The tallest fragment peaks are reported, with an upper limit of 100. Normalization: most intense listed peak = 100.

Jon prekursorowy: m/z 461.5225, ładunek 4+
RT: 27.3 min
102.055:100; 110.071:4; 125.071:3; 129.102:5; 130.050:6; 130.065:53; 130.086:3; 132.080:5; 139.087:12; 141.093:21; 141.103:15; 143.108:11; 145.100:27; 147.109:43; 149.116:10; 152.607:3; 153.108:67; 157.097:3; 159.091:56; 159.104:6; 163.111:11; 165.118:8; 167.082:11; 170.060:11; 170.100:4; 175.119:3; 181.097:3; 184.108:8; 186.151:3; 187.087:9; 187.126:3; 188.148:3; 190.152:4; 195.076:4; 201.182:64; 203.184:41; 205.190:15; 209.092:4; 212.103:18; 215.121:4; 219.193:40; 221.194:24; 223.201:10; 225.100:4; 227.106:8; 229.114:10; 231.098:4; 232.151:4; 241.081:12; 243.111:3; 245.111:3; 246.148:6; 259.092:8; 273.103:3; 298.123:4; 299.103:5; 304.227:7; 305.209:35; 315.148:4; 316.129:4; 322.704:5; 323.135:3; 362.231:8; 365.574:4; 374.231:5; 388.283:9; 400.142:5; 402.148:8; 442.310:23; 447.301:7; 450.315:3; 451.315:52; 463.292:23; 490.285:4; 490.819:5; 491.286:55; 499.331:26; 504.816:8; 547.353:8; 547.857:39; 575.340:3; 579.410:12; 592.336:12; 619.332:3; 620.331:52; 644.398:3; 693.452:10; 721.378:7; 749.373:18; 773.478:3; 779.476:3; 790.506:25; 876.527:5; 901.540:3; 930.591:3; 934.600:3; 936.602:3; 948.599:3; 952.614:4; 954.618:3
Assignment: (+304.21)-WEEPNK(+304.21)K(+304.21) (99%)
Modified residues: an iTRAQ 8-plex tag on the N-terminus, an iTRAQ 8-plex tag on K6 and an iTRAQ 8-plex tag on K7
Chemical formula: C63[13C]21H135N20[15N]3O22
Calculated mass: 1842.0768 Da
Precursor error: -8.6 ppm
Share of listed intensity explained: 38%
Bonds covered: 6 of 6
Interpreted peaks:
- imm(E), 102.055
- imm(W), 159.091
- whole tag, 305.209
- y4³⁺, 365.574
- y2²⁺, 442.310
- y1, 451.315
- a1, 463.292
- y3-NH3²⁺, 490.819
- b1, 491.286
- y3²⁺, 499.331
- y4²⁺, 547.857
- a2, 592.336
- b2, 620.331
- internal PNK(+304.21), 644.398
- a3, 721.378
- b3, 749.373

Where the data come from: The analysed material came from Capra hircus. Recorded for this sample: strain: Anhui white goat; material: ovary; itraq mix: prepubertal and pubertal ovaries. Protease: trypsin. Note that the instrument was Q Exactive HF.